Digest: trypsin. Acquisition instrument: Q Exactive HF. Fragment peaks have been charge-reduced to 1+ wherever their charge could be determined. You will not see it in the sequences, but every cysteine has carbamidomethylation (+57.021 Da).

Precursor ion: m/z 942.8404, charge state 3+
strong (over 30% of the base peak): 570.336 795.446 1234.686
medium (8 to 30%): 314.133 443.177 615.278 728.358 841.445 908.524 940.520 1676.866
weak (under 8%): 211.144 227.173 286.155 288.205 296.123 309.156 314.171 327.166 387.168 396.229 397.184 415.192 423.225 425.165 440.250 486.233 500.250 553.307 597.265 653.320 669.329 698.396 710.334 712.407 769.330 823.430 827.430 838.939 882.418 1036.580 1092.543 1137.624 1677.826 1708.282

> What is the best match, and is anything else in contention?
EVWAELLVPIPDTEPTQLPQPGQLR
Chance of being right: 99%

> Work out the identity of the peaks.
211.14 int PI, 227.17 int LL, 286.16 int VW, 288.21 y2, 296.12 int PDT-H2O, 309.16 int PTQ-H2O, 314.13 int PDT, 314.17 int AEL, 327.17 int PTQ, 387.17 int WAE, 397.18 b3-H2O, 415.19 b3, 423.23 int PIPD, 440.25 int PTQL, 443.18 int PDTE, 486.23 b4, 500.25 int WAEL, 553.31 y5-NH3, 570.34 y5, 597.27 b5-H2O, 615.28 b5, 698.40 y6, 728.36 b6, 795.45 y7, 823.43 b7-H2O, 838.94 y15++, 841.45 b7, 908.52 y8, 940.52 b8, 1036.58 y9, 1137.62 y10, 1234.69 y11, 1676.87 y15

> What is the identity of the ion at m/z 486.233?
The signal at m/z 486.233 is annotated b4: the first 4 residues (EVWA), charge 1+.

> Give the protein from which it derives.
Phosphoinositide phospholipase C (VDGE_06475, A0A444S287), residues 304 to 328; number of other genes with the same peptide: 1.